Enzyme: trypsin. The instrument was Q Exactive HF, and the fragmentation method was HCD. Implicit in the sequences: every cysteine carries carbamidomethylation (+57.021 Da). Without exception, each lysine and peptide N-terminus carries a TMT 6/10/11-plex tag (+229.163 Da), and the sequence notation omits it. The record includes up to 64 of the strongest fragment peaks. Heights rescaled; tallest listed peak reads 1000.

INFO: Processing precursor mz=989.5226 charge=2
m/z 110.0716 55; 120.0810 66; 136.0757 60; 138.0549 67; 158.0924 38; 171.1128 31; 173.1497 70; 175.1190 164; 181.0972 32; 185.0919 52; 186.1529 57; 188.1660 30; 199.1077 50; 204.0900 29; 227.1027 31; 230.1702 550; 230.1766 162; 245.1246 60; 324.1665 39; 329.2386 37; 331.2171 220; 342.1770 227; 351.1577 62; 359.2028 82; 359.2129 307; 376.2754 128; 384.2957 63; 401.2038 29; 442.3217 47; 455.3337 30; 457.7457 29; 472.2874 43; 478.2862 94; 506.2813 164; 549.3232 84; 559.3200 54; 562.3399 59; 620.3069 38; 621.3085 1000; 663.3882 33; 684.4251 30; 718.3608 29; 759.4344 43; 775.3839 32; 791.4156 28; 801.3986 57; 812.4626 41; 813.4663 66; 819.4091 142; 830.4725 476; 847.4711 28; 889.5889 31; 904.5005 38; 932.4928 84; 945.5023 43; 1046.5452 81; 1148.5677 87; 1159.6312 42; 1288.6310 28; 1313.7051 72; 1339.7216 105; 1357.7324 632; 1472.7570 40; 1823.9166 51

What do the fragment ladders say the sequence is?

Taking the precursor at m/z 989.5226 with its charge of 2+, we get a neutral mass of 1977.031 Da.

From a start of water plus a proton (19.018), the y ions read from the C-terminal end:
y1 175.1190: +156.1012 = R
y3 359.2028: +184.0838 = a gap, perhaps P + S
y4 472.2874: +113.0846 = L/I
y5 559.3200: +87.0326 = S
y7 759.4344: +200.1144 = a gap, perhaps L/I + S, or T + V
y8 830.4725: +71.0381 = A
y9 945.5023: +115.0298 = D
y10 1046.5452: +101.0429 = T
y11 1159.6312: +113.0860 = L/I
y13 1357.7324: +198.1012 = a gap, perhaps P + T
y14 1472.7570: +115.0246 = D
MH+ minus the last y ion: 505.28 = a gap, perhaps E + F, after taking off the terminal +229.16

b ions in order from the N-terminus, measured from a proton (1.007):
b1 359.2129: +358.2056 = E with the terminal +229.16
b2 506.2813: +147.0684 = F
b3 621.3085: +115.0272 = D
b4 718.3608: +97.0523 = P
b5 819.4091: +101.0483 = T
b6 932.4928: +113.0837 = L/I
b8 1148.5677: +216.0749 = a gap, perhaps D + T, or E + S

So far the sequence reads EFDPTLTDA<200.1144>SL<184.0838>R, with masses in place of the unread parts. Read L as L or I.

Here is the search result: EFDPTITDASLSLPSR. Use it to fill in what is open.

200.1144 = SL (calculated 200.116)
184.0838 = PS (calculated 184.085)
Whole peptide: calculated 1977.026 Da, measured 1977.031.

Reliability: 99%
Fragment ions:
m/z 120.0810: imm F
m/z 158.0924: y1-NH3
m/z 171.1128: int(PT-CO)
m/z 175.1190: y1
m/z 181.0972: int(PT-H2O)
m/z 185.0919: int(PS)
m/z 199.1077: int(PT)
m/z 230.1702: tag ion
m/z 245.1246: y2-NH3
m/z 331.2171: a1
m/z 342.1770: y3-NH3
m/z 359.2028: y3
m/z 359.2129: b1
m/z 401.2038: int(ITDA)
m/z 472.2874: y4
m/z 478.2862: a2
m/z 506.2813: b2
m/z 559.3200: y5
m/z 621.3085: b3
m/z 718.3608: b4
m/z 759.4344: y7
m/z 791.4156: a5
m/z 801.3986: b5-H2O
m/z 812.4626: y8-H2O
m/z 819.4091: b5
m/z 830.4725: y8
m/z 904.5005: a6
m/z 932.4928: b6
m/z 945.5023: y9
m/z 1046.5452: y10
m/z 1148.5677: b8
m/z 1159.6312: y11
m/z 1288.6310: b10-H2O
m/z 1339.7216: y13-H2O
m/z 1357.7324: y13
m/z 1472.7570: y14